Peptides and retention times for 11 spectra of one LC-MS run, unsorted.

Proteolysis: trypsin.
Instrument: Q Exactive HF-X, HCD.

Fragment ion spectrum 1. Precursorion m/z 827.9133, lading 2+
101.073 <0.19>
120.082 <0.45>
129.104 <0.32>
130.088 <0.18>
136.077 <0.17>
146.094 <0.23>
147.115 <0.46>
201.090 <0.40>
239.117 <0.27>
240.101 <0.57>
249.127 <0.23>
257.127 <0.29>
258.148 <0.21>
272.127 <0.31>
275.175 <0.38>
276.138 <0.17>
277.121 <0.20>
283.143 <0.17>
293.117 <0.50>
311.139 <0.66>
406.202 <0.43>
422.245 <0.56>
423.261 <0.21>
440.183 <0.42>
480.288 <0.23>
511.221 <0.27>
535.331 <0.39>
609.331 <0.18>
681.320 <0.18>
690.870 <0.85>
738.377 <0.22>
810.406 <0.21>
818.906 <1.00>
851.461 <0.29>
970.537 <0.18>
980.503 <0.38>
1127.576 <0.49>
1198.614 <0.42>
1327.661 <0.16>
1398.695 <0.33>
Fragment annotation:
147.12  y1 +K
480.29  y4 +SFV
609.33  y5 +E
738.38  y6 +E
851.46  y7 +L
980.50  y8 +E
1127.58  y9 +F
1198.61  y10 +A
1327.66  y11 +E
1398.70  y12 +A
257.13  b2 +QQ
129.10  y1-H2O
130.09  y1-NH3
239.12  b2-H2O
240.10  b2-NH3
311.14  b3-NH3
440.18  b4-NH3
511.22  b5-NH3
101.07  a1
818.91  prec-H2O 2+
201.09  AE internal
249.13  FE-CO internal
272.13  AEA internal
277.12  FE internal
120.08  F immonium
Ranking:
  QQAEAFELEESFVK [near certain, 99%]
RT (min): 53.8

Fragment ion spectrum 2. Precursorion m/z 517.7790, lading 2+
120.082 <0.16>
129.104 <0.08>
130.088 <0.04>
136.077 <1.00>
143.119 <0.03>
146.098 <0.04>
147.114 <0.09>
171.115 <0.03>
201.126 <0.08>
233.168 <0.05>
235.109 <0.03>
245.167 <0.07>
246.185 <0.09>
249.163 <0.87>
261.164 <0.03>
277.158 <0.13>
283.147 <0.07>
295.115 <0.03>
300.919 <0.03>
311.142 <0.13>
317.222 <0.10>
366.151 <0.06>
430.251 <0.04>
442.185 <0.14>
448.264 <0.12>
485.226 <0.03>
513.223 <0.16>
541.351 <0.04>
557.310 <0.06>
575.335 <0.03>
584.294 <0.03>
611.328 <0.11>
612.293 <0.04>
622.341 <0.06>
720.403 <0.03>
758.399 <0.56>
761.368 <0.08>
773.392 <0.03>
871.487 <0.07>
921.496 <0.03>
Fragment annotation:
147.11  y1 +K
246.19  y2 +V
317.22  y3 +A
448.26  y4 +M
611.33  y5 +Y
758.40  y6 +F
871.49  y7 +I
277.16  b2 +YI
129.10  y1-H2O
130.09  y1-NH3
430.25  y4-H2O
249.16  a2
143.12  AV-CO internal
171.12  AV internal
233.17  IF-CO internal
261.16  IF internal
283.15  FY-CO internal
295.12  YM internal
311.14  FY internal
366.15  YMA internal
442.19  FYM internal
513.22  FYMA internal
120.08  F immonium
136.08  Y immonium
Ranking:
  YIFYMAVK [near certain, 99%]
RT (min): 52.9

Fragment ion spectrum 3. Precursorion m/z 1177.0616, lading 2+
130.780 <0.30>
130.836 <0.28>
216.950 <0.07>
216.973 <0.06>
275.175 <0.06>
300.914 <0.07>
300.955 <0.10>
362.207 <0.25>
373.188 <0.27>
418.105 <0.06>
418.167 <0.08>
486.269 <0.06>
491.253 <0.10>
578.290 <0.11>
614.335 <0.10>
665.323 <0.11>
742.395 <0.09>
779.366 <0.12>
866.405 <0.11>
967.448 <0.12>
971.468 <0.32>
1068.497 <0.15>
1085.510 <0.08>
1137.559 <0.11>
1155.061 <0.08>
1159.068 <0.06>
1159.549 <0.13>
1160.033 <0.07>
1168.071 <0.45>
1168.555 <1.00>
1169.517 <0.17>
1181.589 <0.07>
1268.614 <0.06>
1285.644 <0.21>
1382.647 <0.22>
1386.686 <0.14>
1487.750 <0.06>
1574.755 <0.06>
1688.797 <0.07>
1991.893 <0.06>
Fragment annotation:
275.18  y2 +QK
362.21  y3 +S
491.25  y4 +E
578.29  y5 +S
665.32  y6 +S
779.37  y7 +N
866.41  y8 +S
967.45  y9 +T
1068.50  y10 +T
1181.59  y11 +L
1268.61  y12 +S
1382.65  y13 +N
373.19  b3 +RTD
486.27  b4 +L
614.34  b5 +Q
742.40  b6 +Q
971.47  b8 +ND
1085.51  b9 +N
1285.64  b11 +SL
1386.69  b12 +T
1487.75  b13 +T
1574.76  b14 +S
1688.80  b15 +N
1991.89  b18 +SSE
1168.07  prec-H2O 2+
1168.56  prec-NH3 2+
Ranking:
  RTDLQQNDNSLTTSNSSESQK [near certain, 99%]
RT (min): 28.2

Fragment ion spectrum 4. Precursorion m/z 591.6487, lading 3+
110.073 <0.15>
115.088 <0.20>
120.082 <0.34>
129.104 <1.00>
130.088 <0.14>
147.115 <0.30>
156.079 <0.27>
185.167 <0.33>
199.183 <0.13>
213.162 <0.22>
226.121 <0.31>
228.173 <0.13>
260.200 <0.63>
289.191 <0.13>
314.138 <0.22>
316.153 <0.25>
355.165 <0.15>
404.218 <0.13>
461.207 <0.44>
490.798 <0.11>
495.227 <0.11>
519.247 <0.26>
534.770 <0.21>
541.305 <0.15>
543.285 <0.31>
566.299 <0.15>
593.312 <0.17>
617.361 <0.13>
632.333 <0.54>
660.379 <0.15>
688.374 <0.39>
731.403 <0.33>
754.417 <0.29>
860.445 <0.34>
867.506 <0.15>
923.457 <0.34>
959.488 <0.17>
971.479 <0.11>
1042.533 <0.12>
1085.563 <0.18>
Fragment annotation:
147.12  y1 +K
289.19  y3 +AA
404.22  y4 +D
519.25  y5 +D
632.33  y6 +L
731.40  y7 +V
860.45  y8 +E
1085.56  y10 +PQ
543.29  y10 2+
228.17  b2 +KV
541.31  b5 +PSE
688.37  b6 +F
1042.53  b9 +PQE
129.10  y1-H2O
130.09  y1-NH3
971.48  y9-NH3
534.77  y10-NH3 2+
660.38  a6
185.17  VL-CO internal
213.16  VL internal
226.12  PQ internal
314.14  PSE internal
355.17  PQE internal
461.21  PSEF internal
120.08  F immonium
Ranking:
  KVPSEFPQEVLDDAAK [near certain, 99%]
Further peaks fit a co-eluting peptide: SDILHIEDLK (2+), giving y2 260.20, b3 316.15, b5 566.30, y5 617.36, y6 754.42, y7 867.51, b8 923.46
RT (min): 47.7

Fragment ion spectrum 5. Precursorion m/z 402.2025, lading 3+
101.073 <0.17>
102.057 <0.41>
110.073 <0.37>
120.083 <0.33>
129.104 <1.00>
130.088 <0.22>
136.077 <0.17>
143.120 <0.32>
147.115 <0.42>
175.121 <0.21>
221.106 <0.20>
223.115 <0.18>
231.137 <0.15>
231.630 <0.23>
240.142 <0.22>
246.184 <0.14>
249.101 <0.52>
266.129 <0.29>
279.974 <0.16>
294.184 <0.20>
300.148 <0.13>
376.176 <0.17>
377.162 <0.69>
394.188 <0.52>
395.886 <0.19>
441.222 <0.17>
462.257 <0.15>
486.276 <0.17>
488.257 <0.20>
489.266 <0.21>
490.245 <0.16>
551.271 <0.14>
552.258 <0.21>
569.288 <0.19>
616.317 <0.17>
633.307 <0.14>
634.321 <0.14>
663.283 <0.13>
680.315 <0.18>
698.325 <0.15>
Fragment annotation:
147.12  y1 +K
294.18  y2 +F
441.22  y3 +M[+15.9949]
569.29  y4 +Q
698.33  y5 +E
266.13  b2 +QH
394.19  b3 +Q
129.10  y1-H2O
130.09  y1-NH3
551.27  y4-H2O
552.26  y4-NH3
680.32  y5-H2O
249.10  b2-NH3
376.18  b3-H2O
377.16  b3-NH3
489.27  b4-H2O
490.25  b4-NH3
101.07  a1
102.06  E immonium
110.07  H immonium
120.08  F immonium
Ranking:
  QHQIEQM[+15.9949]FK [near certain, 99%]
RT (min): 28.1

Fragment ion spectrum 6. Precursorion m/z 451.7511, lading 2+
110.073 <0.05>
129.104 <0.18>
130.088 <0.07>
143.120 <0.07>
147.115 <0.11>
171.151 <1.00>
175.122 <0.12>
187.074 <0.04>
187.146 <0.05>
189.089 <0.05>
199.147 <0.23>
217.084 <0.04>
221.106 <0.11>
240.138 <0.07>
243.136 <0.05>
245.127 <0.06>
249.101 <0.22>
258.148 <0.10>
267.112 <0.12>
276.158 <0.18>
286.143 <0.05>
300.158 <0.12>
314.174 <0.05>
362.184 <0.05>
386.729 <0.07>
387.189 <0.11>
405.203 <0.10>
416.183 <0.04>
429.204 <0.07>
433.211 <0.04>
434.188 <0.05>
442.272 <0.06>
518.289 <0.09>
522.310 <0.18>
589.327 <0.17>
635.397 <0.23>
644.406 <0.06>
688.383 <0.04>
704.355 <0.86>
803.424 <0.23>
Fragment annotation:
147.12  y1 +K
276.16  y2 +E
405.20  y3 +E
518.29  y4 +L
589.33  y5 +A
704.36  y6 +D
803.42  y7 +V
199.15  b2 +VV
314.17  b3 +D
129.10  y1-H2O
130.09  y1-NH3
258.15  y2-H2O
387.19  y3-H2O
171.15  a2
187.07  DA internal
243.14  LE internal
286.14  VDA internal
300.16  DAL internal
429.20  DALE internal
Ranking:
  VVDALEEK [near certain, 99%]
RT (min): 32.4

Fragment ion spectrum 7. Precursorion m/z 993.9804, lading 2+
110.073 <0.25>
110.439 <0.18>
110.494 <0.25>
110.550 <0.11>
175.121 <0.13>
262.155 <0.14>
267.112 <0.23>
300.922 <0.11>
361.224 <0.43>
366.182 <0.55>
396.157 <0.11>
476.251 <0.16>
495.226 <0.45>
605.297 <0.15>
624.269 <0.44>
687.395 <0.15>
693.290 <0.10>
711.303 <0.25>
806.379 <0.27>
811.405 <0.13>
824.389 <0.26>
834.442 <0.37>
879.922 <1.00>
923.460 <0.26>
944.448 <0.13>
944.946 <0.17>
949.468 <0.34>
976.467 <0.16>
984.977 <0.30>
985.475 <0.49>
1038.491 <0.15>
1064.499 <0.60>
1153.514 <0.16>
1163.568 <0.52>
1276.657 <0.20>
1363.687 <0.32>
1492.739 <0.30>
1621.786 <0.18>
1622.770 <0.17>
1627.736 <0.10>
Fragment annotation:
175.12  y1 +R
262.16  y2 +S
361.22  y3 +V
476.25  y4 +D
605.30  y5 +E
834.44  y7 +TK
949.47  y8 +D
1064.50  y9 +D
1163.57  y10 +V
1276.66  y11 +L
1363.69  y12 +S
1492.74  y13 +E
1621.79  y14 +E
879.92  y15 2+ +H
944.45  y16 2+ +E
366.18  b3 +VEH
495.23  b4 +E
624.27  b5 +E
711.30  b6 +S
824.39  b7 +L
923.46  b8 +V
1038.49  b9 +D
1153.51  b10 +D
693.29  b6-H2O
806.38  b7-H2O
984.98  prec-H2O 2+
267.11  EH internal
396.16  EHE internal
110.07  H immonium
944.95  y16 2+ isotope
985.48  prec-H2O 2+ isotope
Ranking:
  VEHEESLVDDTKEDVSR [near certain, 99%]
RT (min): 34.5

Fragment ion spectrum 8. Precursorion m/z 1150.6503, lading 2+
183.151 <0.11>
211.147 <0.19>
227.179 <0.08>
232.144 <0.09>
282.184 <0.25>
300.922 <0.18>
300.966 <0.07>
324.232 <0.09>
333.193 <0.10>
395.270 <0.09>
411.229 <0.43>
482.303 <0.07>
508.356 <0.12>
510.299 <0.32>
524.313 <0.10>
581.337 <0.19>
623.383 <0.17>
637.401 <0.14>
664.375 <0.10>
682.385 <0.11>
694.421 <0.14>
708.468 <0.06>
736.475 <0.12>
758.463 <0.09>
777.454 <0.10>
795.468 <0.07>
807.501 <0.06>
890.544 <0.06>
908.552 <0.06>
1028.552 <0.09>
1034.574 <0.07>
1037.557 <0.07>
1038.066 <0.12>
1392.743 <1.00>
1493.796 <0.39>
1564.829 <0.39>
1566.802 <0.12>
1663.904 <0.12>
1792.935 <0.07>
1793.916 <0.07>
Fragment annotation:
232.14  y2 +GR
333.19  y3 +T
758.46  y7
1034.57  y9 +FE
1392.74  y12 +PNF
1493.80  y13 +T
1564.83  y14 +A
1663.90  y15 +V
1792.94  y16 +E
1037.56  y19 2+ +PLA
227.18  b2 +LL
324.23  b3 +P
508.36  b5 +LA
637.40  b6 +E
736.48  b7 +V
807.50  b8 +A
908.55  b9 +T
1028.55  y19-H2O 2+
890.54  b9-H2O
183.15  LP-CO internal
211.15  LP internal
282.18  PLA internal
395.27  LPLA internal
411.23  PLAE internal
510.30  PLAEV internal
581.34  PLAEVA internal
1038.07  y19 2+ isotope
Ranking:
  LLPLAEVATPNFFEAQLLTGR [near certain, 98%]
RT (min): 69.1

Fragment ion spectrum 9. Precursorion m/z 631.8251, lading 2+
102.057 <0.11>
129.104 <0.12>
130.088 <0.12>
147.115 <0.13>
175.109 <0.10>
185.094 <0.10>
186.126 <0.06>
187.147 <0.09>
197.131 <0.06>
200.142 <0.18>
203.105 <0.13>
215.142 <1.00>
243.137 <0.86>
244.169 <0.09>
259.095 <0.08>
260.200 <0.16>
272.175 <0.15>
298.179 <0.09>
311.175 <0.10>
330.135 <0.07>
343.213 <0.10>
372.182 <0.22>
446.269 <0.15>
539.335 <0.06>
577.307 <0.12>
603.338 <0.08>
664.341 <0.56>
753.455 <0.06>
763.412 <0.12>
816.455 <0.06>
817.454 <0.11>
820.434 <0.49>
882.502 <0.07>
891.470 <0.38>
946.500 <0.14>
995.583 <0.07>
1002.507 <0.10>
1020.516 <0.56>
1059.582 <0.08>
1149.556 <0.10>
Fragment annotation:
147.12  y1 +K
260.20  y2 +I
446.27  y4 +GE
577.31  y5 +M
664.34  y6 +S
763.41  y7 +V
820.43  y8 +G
891.47  y9 +A
1020.52  y10 +E
1149.56  y11 +E
243.14  b2 +LE
372.18  b3 +E
129.10  y1-H2O
130.09  y1-NH3
1002.51  y10-H2O
215.14  a2
259.10  EE internal
330.14  EEA internal
102.06  E immonium
Ranking:
  LEEAGVSMGEIK [near certain, 99%]
RT (min): 42.4

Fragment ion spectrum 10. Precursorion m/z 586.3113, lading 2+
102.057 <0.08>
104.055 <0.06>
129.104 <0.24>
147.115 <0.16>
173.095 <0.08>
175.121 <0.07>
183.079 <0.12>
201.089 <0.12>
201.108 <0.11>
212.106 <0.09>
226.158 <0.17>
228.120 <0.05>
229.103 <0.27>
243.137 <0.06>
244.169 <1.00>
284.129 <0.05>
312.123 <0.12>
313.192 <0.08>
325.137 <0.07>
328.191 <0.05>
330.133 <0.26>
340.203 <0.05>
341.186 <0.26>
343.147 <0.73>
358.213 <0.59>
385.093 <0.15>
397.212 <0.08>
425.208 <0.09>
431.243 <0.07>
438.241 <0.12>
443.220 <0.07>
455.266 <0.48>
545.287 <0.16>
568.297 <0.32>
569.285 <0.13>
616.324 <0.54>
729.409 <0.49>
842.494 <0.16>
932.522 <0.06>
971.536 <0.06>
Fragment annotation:
175.12  y1 +R
431.24  y4 +AGQ
545.29  y5 +N
616.32  y6 +A
729.41  y7 +I
842.49  y8 +I
971.54  y9 +E
201.09  b2 +EA
330.13  b3 +E
443.22  b4 +I
183.08  b2-H2O
312.12  b3-H2O
425.21  b4-H2O
102.06  a1
173.10  a2
Ranking:
  EAEIIANAGQR [very likely, 90%]
RT (min): 33.8

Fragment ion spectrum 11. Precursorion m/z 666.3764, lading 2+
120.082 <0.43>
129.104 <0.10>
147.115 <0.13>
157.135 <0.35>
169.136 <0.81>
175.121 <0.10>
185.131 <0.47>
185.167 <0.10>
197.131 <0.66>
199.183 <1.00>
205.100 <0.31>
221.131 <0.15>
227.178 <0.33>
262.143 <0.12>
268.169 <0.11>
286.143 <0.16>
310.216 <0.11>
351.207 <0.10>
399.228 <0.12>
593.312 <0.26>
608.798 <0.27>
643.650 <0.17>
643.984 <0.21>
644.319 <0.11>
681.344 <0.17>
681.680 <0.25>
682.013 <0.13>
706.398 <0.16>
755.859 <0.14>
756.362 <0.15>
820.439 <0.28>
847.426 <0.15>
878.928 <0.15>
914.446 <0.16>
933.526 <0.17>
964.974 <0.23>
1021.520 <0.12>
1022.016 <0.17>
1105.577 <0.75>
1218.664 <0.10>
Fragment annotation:
147.12  y1 +K
351.21  y3 +GF
593.31  y5 +NQ
706.40  y6 +I
820.44  y7 +N
933.53  y8 +L
1105.58  y10 +GD
1218.66  y11 +L
227.18  b2 +IL
399.23  b4 +GD
129.10  y1-H2O
199.18  a2
286.14  LGD internal
120.08  F immonium
Ranking:
  ILGDLNINQGFK [near certain, 99%]
RT (min): 51.9